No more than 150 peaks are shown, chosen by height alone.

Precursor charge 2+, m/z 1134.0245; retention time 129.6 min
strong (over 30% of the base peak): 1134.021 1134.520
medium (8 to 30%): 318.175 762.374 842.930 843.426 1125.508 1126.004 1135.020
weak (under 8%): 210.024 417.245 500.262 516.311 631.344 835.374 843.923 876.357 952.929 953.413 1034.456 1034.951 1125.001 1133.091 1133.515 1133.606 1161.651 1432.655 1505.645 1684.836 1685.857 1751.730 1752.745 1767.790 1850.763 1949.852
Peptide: AKYHGYDNEQEAVMDVVNGK, good, 90%
Chemical formula: C97H147N27O34S; Error: +0.9 ppm; Taxon: Pseudomonas putida; Neutral mass: 2266.034 Da
Peak identities: 318.175 -> y3; 417.245 -> y4; 500.262 -> b4; 516.311 -> y5; 631.344 -> y6; 762.374 -> y7; 835.374 -> b7; 876.357 -> b15^2+; 952.929 -> y17^2+; 1034.456 -> y18^2+; 1034.951 -> y18^2+ isotope; 1125.001 -> precursor-18^2+; 1125.508 -> precursor-17^2+; 1126.004 -> precursor-17^2+ isotope; 1134.021 -> precursor^2+; 1134.520 -> precursor^2+ isotope; 1135.020 -> precursor^2+ 2nd isotope; 1432.655 -> y13; 1505.645 -> b13; 1751.730 -> b15; 1752.745 -> b15 isotope; 1767.790 -> y16; 1850.763 -> b16; 1949.852 -> b17

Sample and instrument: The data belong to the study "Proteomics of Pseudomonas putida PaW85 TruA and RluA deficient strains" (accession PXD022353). Sample: Pseudomonas putida KT2440. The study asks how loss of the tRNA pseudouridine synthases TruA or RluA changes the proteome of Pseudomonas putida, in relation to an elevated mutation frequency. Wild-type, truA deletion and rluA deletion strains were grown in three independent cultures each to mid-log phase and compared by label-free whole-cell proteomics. Sample conditions: strain: PaW85 (KT2440 isogenic); material: whole cells; genotype: truA deletion; medium: M9 glucose + casamino acids; time: mid-log phase. Peptides were generated by digestion with trypsin. Measured on LTQ Orbitrap XL.